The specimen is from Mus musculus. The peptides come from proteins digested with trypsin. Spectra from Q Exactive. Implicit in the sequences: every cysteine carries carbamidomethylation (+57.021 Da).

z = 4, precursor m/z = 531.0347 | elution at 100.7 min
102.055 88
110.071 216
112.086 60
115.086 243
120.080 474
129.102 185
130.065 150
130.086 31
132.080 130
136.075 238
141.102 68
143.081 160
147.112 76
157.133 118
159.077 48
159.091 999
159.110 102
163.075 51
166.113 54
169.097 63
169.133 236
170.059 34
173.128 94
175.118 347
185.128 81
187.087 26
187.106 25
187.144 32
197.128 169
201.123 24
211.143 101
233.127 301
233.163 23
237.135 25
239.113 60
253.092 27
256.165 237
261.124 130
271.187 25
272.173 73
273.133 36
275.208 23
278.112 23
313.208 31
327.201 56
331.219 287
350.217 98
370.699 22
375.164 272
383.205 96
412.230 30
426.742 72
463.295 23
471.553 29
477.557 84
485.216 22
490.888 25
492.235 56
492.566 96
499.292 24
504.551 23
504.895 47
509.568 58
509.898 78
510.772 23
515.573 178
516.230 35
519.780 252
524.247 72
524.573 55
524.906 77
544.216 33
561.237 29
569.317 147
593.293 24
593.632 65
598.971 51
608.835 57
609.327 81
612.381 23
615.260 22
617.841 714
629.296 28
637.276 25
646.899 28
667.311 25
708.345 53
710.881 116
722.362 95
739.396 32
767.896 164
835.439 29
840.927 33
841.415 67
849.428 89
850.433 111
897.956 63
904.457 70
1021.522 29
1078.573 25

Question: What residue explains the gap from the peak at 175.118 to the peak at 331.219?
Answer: The match is arginine (R): gap 156.101, residue mass 156.101.

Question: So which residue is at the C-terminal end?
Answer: R, that is, arginine.

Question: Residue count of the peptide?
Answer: Length: 18 residues.

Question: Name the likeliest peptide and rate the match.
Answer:
#1 AALAPYNWPVWLGVHDRR, probability 0.99

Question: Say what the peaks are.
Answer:
175.118: y1
331.219: y2
166.113: y2++
739.396: y6
426.742: y7++
519.780: y8++
569.317: y9++
617.841: y10++
412.230: y10+++
710.881: y11++
767.896: y12++
849.428: y13++
897.956: y14++
598.971: y14+++
143.081: b2
256.165: b3
327.201: b4
313.208: y2-H2O
722.362: y6-NH3
1021.522: y8-NH3
510.772: y8-H2O++
608.835: y10-H2O++
609.327: y10-NH3++
840.927: y13-NH3++
115.086: a2
141.102: internal AP-CO
157.133: internal AL-CO
169.097: internal AP
169.133: internal PV-CO
185.128: internal AL
197.128: internal PV
233.127: internal PY-CO
237.135: internal VH
253.092: internal HD
261.124: internal PY
278.112: internal YN
375.164: internal PYN
383.205: internal WPV
110.071: immonium H
112.086: immonium R-NH3
136.075: immonium Y
159.091: immonium W

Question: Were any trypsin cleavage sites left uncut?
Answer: 1: after R17.

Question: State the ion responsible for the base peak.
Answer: m/z 159.091 is due to immonium W, that is, the immonium ion of tryptophan.

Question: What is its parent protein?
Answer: C-type lectin domain family 11 member A (Clec11a, O88200), residues 234 to 251.

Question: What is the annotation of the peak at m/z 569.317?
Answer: The signal at m/z 569.317 corresponds to y9++, namely the last 9 residues (VWLGVHDRR), charge 2+.